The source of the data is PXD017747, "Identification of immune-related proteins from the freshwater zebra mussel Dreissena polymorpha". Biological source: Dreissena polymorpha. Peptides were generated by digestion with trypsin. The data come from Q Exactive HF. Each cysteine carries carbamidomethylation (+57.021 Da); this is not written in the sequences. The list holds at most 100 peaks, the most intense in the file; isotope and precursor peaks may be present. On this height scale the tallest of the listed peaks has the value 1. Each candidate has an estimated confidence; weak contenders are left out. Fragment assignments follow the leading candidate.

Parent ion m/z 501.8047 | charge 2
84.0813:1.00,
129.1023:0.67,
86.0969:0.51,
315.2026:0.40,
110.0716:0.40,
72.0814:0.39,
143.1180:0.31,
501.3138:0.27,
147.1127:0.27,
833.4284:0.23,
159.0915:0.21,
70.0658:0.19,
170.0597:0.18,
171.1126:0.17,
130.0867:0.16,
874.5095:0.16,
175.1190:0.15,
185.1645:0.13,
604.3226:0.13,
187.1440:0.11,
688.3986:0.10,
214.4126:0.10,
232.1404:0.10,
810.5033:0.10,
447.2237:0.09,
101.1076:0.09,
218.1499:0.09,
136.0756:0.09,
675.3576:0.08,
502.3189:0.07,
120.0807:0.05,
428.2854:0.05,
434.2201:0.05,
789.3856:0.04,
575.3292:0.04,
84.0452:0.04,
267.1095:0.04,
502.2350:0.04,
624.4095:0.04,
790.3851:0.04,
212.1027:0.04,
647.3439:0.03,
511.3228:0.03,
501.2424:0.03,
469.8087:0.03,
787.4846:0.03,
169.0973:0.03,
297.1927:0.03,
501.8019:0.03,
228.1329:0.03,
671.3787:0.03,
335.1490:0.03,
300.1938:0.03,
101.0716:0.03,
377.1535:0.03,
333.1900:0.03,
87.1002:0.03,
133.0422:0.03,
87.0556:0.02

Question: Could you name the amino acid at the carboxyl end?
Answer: K, lysine.

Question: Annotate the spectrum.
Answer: y1 (147.1127), y2 (218.1499), y7 (787.4846), y8 (874.5095), b3 (315.2026), b4 (428.2854), b5 (575.3292), b6 (688.3986), y1-H2O (129.1023), y1-NH3 (130.0867), y5-CH4SO (511.3228), y6-CH4SO (624.4095), y8-CH4SO (810.5033), b3-H2O (297.1927), b6-NH3 (671.3787), a1 (101.1076), precursor-CH4SO++ (469.8087), precursor++ (501.8019), SVL internal (300.1938), SVLM[Oxidation] internal (447.2237), imm. P (70.0658), imm. V (72.0814), imm. K-NH3 (84.0813), imm. L/I (86.0969), imm. L/I isotope (87.1002)

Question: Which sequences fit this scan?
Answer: KSVLM[Oxidation]IPAK [99%]

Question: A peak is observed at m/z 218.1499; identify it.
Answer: mz=218.1499; ion=y2; description=the last 2 residues (AK), charge 1+

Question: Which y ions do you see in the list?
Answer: y1, y2, y7 and y8.